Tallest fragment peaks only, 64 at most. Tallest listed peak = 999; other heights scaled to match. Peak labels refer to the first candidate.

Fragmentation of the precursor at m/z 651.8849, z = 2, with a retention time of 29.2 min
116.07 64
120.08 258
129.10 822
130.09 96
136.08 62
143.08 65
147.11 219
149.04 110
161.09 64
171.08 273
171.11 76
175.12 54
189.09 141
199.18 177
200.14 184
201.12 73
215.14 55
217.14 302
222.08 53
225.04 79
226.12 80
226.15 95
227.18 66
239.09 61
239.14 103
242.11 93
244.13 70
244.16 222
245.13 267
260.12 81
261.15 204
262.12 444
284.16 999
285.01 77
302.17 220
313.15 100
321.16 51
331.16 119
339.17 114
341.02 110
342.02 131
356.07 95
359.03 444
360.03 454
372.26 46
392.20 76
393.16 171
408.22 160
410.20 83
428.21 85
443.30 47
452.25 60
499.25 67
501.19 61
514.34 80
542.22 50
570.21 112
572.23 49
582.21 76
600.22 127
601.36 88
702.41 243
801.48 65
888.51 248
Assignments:
- y1 +K, 147.11
- y2 +P, 244.16
- y3 +K, 372.26
- y4 +A, 443.30
- y5 +A, 514.34
- y8 +VTS, 801.48
- y9 +S, 888.51
- b2 +ST, 189.09
- b3 +L, 302.17
- b6 +LSV, 601.36
- y1-H2O, 129.10
- y1-NH3, 130.09
- y2-H2O, 226.15
- b2-H2O, 171.08
- b3-H2O, 284.16
- a2, 161.09
- internal-TSA-H2O, 242.11
- internal-TSA, 260.12
- internal-TSAA, 331.16
Best match: STLLSVTSAAKPK
Certainty: confident
PTMs: none
Calculated mass: 1301.7555 Da
Bonds covered: 10 of 12
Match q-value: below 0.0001
Source protein: GTPase Obg (cgtA, A0A0B6AUJ4)
Protein's organism: Priestia megaterium
Neutral mass: 1301.755 Da

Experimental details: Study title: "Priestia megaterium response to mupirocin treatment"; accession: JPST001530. The sample was obtained from Priestia megaterium NBRC 15308 = ATCC 14581. Experimental condition: strain: NBRC 15308 (ATCC 14581). For digestion, trypsin was used. Data were collected on Q Exactive.